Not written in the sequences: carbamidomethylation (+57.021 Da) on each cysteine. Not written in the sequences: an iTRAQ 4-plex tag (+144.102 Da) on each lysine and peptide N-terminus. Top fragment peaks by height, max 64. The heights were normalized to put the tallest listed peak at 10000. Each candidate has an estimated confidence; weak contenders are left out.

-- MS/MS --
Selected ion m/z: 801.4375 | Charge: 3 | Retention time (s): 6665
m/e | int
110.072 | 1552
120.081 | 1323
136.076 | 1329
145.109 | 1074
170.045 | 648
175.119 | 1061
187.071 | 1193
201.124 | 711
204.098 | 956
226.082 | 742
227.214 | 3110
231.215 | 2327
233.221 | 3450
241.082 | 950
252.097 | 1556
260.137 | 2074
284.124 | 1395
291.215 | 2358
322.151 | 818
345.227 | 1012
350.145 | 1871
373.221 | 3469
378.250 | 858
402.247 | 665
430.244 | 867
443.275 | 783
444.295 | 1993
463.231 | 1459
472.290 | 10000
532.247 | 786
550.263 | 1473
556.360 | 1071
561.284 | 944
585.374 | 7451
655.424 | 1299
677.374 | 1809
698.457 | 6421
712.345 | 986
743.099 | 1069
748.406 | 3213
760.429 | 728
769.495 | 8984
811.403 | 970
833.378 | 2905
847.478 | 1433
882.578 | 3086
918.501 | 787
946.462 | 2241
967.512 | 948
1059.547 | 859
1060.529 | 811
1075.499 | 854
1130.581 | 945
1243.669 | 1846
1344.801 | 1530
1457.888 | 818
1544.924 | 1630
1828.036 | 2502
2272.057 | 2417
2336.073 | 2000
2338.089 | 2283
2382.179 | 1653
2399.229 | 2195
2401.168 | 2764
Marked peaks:
204.098,y2
260.137,b1
373.221,b2
472.290,b3
585.374,b4
698.457,b5
769.495,b6
882.578,b7
1344.801,b11
1457.888,b12
1544.924,b13
1828.036,b16
187.071,y2-NH3
345.227,a2
444.295,a3
201.124,int. IS
284.124,int. PAD
350.145,int. PDH
463.231,int. LPDH
550.263,int. PDHIS
110.072,imm H
145.109,cleaved tag
Interpretation: DLVILAILPDHISPADLEENA
Match probability: 99%
Also possible: nothing close
Modifications: only the fixed ones
Elemental formula: C105[13C]3H176N25[15N]O35
Calculated monoisotopic mass: 2401.2862 Da
Precursor mass error: +1.8 ppm
Residues the ladder does not order: L8-H11, P14-D16, L17-E19, N20-A21

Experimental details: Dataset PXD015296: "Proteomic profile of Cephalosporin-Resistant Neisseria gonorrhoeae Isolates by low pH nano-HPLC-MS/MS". Sample source (organism): Neisseria gonorrhoeae. Proteolysis was carried out with trypsin. Instrument of acquisition: Q Exactive.